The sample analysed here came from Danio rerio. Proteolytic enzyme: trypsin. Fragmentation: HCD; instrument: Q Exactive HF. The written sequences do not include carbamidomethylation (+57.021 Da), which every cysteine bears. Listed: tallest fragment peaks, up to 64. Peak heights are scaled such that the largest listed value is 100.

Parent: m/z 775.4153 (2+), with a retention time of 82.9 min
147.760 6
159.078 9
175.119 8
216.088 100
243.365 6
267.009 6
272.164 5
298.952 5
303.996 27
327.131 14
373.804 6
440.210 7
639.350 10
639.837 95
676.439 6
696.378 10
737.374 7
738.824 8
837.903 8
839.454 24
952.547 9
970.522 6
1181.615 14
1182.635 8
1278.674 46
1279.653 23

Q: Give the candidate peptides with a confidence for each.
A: SALPGGDISLYTLSR
Certainty: 99%
Close rivals: none in contention

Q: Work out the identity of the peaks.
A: 159.08 [b2], 175.12 [y1], 272.16 [b3], 327.13 [internal PGGD], 440.21 [internal PGGDI], 639.35 [y5], 639.84 [y12^2], 696.38 [y13^2], 839.45 [y7], 952.55 [y8], 1181.62 [y11], 1278.67 [y12]

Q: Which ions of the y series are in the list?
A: y1, y5, y7, y8, y11, y12 and y13.